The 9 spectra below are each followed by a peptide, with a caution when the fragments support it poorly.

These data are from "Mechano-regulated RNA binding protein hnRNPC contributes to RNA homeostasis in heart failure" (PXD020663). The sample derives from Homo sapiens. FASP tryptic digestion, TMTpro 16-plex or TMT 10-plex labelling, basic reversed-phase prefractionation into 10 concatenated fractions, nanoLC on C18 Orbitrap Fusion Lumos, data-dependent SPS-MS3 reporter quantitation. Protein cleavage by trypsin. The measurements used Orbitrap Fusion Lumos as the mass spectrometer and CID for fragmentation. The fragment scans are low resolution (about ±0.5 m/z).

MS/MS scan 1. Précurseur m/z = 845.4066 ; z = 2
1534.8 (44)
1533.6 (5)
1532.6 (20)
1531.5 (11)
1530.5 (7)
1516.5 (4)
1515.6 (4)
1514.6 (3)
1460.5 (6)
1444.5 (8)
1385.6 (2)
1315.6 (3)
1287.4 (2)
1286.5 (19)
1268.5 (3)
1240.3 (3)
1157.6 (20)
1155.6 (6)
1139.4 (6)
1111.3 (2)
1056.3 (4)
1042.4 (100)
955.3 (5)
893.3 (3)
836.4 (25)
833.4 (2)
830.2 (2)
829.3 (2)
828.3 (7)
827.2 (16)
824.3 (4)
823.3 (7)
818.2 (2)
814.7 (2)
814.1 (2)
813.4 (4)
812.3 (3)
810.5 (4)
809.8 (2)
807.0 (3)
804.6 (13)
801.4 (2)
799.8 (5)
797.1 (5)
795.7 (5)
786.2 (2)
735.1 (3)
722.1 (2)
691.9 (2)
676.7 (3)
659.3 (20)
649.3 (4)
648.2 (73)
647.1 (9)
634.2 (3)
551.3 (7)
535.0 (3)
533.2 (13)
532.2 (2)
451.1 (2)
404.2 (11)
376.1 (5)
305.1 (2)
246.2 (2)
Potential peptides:
1) [TMTpro]-VEN[Deamidated]SGTYVC[Carbamidomethyl]EAR | 98%
Cleavages seen: 10 of 11
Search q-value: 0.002
Neutral mass: 1688.799 Da
Peak annotations:
  246.2 y2 +AR
  535.0 y4 +C[Carbamidomethyl]E
  634.2 y5 +V
  955.3 y8 +GTY
  1042.4 y9 +S
  1157.6 y10 +N[Deamidated]
  1286.5 y11 +E
  404.2 b1 +[TMTpro]-V
  533.2 b2 +E
  648.2 b3 +N[Deamidated]
  735.1 b4 +S
  893.3 b6 +GT
  1056.3 b7 +Y
  1155.6 b8 +V
  1315.6 b9 +C[Carbamidomethyl]
  1444.5 b10 +E
  1515.6 b11 +A
  1139.4 y10-H2O
  1268.5 y11-H2O
  376.1 a1
  836.4 p-H2O++
  649.3 b3 13C
  1287.4 y11 13C
  1516.5 b11 13C

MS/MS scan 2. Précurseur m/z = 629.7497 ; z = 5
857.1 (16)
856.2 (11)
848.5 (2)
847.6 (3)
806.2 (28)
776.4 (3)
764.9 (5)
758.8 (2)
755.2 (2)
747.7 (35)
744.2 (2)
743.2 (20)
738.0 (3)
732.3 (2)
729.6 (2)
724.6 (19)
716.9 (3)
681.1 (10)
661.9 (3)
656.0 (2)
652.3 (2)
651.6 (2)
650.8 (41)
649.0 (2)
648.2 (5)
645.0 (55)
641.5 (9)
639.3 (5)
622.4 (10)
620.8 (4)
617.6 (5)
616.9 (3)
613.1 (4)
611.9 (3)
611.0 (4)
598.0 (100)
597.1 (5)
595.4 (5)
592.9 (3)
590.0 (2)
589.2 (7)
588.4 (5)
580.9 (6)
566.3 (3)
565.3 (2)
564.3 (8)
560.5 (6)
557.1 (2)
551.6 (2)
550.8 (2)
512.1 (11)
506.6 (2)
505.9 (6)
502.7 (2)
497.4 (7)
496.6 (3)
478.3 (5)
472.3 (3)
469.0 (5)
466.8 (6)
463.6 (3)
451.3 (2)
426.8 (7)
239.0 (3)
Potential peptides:
1) [TMTpro]-K[TMTpro]DVQDTHTYSAELDRPDIK[TMTpro] isolated at M+1 | 99%
Cleavages seen: 8 of 18
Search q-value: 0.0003
Neutral mass: 3143.712 Da (M+1 peak)
Peak annotations:
  451.3 y1 +K[TMTpro]
  564.3 y2 +I
  776.4 y4 +PD
  681.1 y9++
  724.6 y10++ +S
  806.2 y11++ +Y
  856.2 y12++ +T
  650.8 y14+++ +TH
  598.0 b5++
  565.3 y2 13C

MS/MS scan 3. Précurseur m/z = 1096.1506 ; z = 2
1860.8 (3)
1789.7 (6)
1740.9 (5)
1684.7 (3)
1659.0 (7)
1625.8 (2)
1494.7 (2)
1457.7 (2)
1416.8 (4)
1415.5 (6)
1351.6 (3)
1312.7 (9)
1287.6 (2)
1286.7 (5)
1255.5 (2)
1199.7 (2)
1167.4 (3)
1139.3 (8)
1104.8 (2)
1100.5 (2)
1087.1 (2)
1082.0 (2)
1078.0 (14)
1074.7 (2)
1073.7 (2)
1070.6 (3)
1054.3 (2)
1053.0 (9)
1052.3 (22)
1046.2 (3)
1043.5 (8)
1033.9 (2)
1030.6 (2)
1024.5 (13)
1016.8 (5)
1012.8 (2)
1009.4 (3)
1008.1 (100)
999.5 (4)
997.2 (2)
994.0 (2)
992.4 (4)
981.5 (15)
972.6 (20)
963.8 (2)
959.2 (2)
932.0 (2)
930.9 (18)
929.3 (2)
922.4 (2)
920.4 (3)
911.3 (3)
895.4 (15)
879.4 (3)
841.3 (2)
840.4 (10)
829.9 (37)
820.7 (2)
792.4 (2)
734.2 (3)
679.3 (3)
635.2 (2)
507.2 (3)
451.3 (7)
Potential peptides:
1) [TMTpro]-SDQVN[Ammonia-loss]GVLVLSLLDK[TMTpro] | 30%
Neutral mass: 2190.287 Da
Peak annotations:
  451.3 y1 +K[TMTpro]
  679.3 y3 +LD
  879.4 y5 +SL
  507.2 b2 +[TMTpro]-SD
  635.2 b3 +Q
  1100.5 b8
  1199.7 b9 +V
  1312.7 b10 +L
  1625.8 b13 +SLL
  1740.9 b14 +D
  1073.7 y7-H2O
  1074.7 y7-NH3
  1494.7 b12-H2O

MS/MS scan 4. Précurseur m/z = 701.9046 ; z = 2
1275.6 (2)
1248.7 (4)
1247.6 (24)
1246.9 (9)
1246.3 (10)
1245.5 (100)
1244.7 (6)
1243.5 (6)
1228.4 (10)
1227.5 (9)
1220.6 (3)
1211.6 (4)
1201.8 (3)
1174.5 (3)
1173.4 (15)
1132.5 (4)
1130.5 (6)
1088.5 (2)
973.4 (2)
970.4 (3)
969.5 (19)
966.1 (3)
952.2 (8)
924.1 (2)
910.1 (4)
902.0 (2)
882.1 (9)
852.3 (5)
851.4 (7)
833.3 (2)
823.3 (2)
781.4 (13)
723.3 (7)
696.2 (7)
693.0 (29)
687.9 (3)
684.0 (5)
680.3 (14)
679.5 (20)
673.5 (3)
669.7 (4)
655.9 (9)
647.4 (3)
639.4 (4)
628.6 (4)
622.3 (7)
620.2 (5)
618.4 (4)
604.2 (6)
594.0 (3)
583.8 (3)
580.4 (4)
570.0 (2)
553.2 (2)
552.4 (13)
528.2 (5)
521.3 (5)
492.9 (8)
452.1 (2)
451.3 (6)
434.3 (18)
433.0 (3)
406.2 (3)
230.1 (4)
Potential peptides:
1) [TMTpro]-ESTTQTK[TMTpro] | 99%
Cleavages seen: 6 of 6
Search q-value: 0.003
Neutral mass: 1401.795 Da
Termini: one end was not made by the enzyme
Peak annotations:
  451.3 y1 +K[TMTpro]
  552.4 y2 +T
  680.3 y3 +Q
  781.4 y4 +T
  969.5 y6 +ST
  434.3 b1 +[TMTpro]-E
  521.3 b2 +S
  622.3 b3 +T
  723.3 b4 +T
  851.4 b5 +Q
  604.2 b3-H2O
  833.3 b5-H2O
  406.2 a1
  693.0 p-H2O++
  452.1 y1 13C
  553.2 y2 13C
  970.4 y6 13C

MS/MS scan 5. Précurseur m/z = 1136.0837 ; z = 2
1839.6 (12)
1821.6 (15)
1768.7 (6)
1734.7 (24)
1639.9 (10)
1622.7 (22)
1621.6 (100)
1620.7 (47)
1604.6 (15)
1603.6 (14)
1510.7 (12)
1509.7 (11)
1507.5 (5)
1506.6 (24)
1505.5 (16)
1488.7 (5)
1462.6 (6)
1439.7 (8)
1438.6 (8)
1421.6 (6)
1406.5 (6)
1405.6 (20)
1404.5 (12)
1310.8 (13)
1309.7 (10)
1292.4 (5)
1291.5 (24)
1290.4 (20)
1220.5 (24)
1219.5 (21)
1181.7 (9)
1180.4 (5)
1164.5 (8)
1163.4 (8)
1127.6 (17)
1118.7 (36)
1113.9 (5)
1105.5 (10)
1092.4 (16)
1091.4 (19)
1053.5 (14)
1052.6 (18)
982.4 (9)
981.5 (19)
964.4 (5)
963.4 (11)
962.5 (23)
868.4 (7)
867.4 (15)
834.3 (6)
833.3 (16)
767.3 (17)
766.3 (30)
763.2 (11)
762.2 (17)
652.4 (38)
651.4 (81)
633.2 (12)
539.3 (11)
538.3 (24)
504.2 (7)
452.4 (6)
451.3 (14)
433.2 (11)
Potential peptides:
1) [TMTpro]-QAEEAEEQANTN[Deamidated]LSK[TMTpro] | 99%
Cleavages seen: 14 of 14
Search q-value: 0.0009
Neutral mass: 2270.153 Da
Peak annotations:
  451.3 y1 +K[TMTpro]
  538.3 y2 +S
  651.4 y3 +L
  766.3 y4 +N[Deamidated]
  867.4 y5 +T
  981.5 y6 +N
  1052.6 y7 +A
  1180.4 y8 +Q
  1309.7 y9 +E
  1438.6 y10 +E
  1509.7 y11 +A
  433.2 b1 +[TMTpro]-Q
  504.2 b2 +A
  633.2 b3 +E
  762.2 b4 +E
  833.3 b5 +A
  962.5 b6 +E
  1091.4 b7 +E
  1219.5 b8 +Q
  1290.4 b9 +A
  1404.5 b10 +N
  1505.5 b11 +T
  1620.7 b12 +N[Deamidated]
  1163.4 y8-NH3
  1421.6 y10-NH3
  1621.6 y12-NH3
  1488.7 b11-NH3
  1603.6 b12-NH3
  452.4 y1 13C
  539.3 y2 13C
  652.4 y3 13C
  767.3 y4 13C
  834.3 b5 13C
  868.4 y5 13C
  963.4 b6 13C
  982.4 y6 13C
  1053.5 y7 13C
  1092.4 b7 13C
  1439.7 y10 13C
  1510.7 y11 13C
  1604.6 b12-NH3 13C
  1622.7 y12-NH3 13C

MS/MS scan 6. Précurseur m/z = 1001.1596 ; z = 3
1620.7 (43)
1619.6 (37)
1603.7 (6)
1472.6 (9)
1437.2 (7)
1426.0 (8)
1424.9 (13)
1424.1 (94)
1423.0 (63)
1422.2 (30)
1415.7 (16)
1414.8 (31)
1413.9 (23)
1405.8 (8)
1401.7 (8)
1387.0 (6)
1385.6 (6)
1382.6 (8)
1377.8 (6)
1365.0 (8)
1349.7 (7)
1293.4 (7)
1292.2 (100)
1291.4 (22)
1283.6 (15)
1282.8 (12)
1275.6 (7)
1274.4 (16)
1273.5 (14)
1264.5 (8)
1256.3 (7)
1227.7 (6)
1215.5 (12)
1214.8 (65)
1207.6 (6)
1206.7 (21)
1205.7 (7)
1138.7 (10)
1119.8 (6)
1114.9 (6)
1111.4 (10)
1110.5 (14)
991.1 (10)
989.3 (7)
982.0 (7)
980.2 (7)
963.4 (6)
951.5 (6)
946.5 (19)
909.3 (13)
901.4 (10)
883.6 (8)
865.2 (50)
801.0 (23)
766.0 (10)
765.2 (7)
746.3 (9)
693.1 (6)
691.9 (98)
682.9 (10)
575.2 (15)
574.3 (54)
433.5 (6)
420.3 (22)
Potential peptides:
1) [TMTpro]-N[Deamidated]GLHRPVSTDFAQYNSYGDVSGGVR | 98%
Cleavages seen: 11 of 24
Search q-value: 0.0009
Neutral mass: 3000.457 Da
Peak annotations:
  574.3 y6
  746.3 y8 +GD
  909.3 y9 +Y
  1110.5 y11 +NS
  1273.5 y12 +Y
  1401.7 y13 +Q
  1472.6 y14 +A
  1619.6 y15 +F
  1206.7 y22++
  1291.4 y24++ +GL
  420.3 b1 +[TMTpro]-N[Deamidated]
  883.6 b5
  1382.6 b10
  691.9 b10++
  801.0 b12++ +FA
  865.2 b13++ +Q
  946.5 b14++ +Y
  1214.8 b19++
  1282.8 y24-H2O++
  963.4 b6-NH3
  1205.7 b19-H2O++
  575.2 y6 13C
  1111.4 y11 13C
  1620.7 y15 13C

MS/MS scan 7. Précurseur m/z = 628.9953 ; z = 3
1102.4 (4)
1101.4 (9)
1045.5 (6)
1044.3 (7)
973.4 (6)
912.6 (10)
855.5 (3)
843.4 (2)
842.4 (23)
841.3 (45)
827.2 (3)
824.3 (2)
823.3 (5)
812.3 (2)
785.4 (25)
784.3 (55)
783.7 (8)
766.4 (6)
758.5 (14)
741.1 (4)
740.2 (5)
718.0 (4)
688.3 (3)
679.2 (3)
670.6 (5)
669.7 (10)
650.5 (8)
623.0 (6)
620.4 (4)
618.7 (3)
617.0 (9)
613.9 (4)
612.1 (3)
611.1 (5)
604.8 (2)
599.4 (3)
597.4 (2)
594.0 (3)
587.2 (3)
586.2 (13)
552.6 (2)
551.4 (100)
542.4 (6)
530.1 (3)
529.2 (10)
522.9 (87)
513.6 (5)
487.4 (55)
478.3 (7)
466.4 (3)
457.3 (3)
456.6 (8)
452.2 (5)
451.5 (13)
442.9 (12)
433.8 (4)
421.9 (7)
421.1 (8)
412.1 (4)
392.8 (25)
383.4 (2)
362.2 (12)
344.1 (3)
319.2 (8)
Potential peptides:
1) [TMTpro]-GPP[Oxidation]GESGAAGPTGPIGSR | 70%
2) [TMTpro]-GP[Oxidation]PGESGAAGPTGPIGSR | 5%
The doubt is over which residue is modified.
Neutral mass: 1883.964 Da
Peak annotations (best match):
  319.2 y3 +GSR
  529.2 y5 +PI
  586.2 y6 +G
  784.3 y8 +PT
  392.8 y8++
  841.3 y9 +G
  421.1 y9++
  456.6 y10++ +A
  362.2 b1 +[TMTpro]-G
  973.4 b8
  487.4 b8++
  522.9 b9++ +A
  1101.4 b10 +G
  551.4 b10++
  783.7 b15++
  812.3 b16++ +G
  766.4 y8-H2O
  823.3 y9-H2O
  669.7 b13-H2O++
  530.1 y5 13C
  587.2 y6 13C
  785.4 y8 13C
  842.4 y9 13C
  1102.4 b10 13C

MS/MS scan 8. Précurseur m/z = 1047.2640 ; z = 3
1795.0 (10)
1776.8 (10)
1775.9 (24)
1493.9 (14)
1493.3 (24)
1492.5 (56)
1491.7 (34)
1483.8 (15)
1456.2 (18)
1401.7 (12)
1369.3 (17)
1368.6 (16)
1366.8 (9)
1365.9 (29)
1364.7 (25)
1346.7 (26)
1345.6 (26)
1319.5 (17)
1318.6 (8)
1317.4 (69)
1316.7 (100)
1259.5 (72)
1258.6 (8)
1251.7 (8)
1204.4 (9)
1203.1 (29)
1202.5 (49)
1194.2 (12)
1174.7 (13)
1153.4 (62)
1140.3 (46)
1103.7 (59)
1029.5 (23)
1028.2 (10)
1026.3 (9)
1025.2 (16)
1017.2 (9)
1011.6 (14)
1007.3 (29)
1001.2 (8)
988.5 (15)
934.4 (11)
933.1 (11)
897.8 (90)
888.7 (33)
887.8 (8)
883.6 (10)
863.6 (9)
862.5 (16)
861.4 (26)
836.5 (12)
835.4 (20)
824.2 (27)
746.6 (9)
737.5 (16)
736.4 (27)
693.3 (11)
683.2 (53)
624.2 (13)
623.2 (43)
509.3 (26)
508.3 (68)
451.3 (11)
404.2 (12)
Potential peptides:
1) [TMTpro]-VVGGEDAK[TMTpro]PGQFPWQVVLN[Deamidated]GK[TMTpro] isolated at M+1 | 90%
Cleavages seen: 11 of 20
Neutral mass: 3138.770 Da (M+1 peak)
Peak annotations:
  451.3 y1 +K[TMTpro]
  508.3 y2 +G
  623.2 y3 +N[Deamidated]
  736.4 y4 +L
  835.4 y5 +V
  934.4 y6 +V
  1345.6 y9 +PWQ
  1368.6 y20++
  404.2 b1 +[TMTpro]-V
  861.4 b6
  1364.7 b8 +AK[TMTpro]
  683.2 b8++
  824.2 b11++ +PGQ
  897.8 b12++ +F
  1202.5 b17++
  1258.6 b18++ +L
  1316.7 b19++ +N[Deamidated]
  509.3 y2 13C
  624.2 y3 13C
  737.5 y4 13C
  836.5 y5 13C
  862.5 b6 13C

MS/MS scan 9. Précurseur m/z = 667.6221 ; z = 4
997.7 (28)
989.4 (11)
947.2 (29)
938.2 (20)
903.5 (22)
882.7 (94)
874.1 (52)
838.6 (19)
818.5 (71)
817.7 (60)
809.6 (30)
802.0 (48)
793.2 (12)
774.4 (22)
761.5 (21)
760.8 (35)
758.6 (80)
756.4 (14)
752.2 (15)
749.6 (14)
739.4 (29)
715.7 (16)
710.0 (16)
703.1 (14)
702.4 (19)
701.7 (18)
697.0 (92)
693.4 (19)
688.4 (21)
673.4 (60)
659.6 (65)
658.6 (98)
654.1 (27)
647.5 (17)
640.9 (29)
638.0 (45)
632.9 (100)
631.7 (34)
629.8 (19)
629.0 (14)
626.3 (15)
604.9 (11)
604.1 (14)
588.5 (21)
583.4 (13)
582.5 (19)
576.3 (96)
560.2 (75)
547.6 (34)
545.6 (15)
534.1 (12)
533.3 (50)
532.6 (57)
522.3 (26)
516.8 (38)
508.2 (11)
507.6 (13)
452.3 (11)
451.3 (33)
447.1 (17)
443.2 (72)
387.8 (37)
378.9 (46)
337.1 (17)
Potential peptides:
1) [TMTpro]-AALITEENQQLSYEHIAK[TMTpro] isolated at M+1 | 99%
Cleavages seen: 13 of 17
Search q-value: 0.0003
Neutral mass: 2666.459 Da (M+1 peak)
Peak annotations:
  451.3 y1 +K[TMTpro]
  522.3 y2 +A
  632.9 y8++
  697.0 y9++ +Q
  760.8 y10++ +Q
  817.7 y11++ +N
  882.7 y12++ +E
  947.2 y13++ +E
  631.7 y13+++
  997.7 y14++ +T
  447.1 b2 +[TMTpro]-AA
  560.2 b3 +L
  673.4 b4 +I
  774.4 b5 +T
  903.5 b6 +E
  638.0 b9++ +ENQ
  758.6 b11++ +QL
  802.0 b12++ +S
  756.4 b5-H2O
  749.6 b11-H2O++
  452.3 y1 13C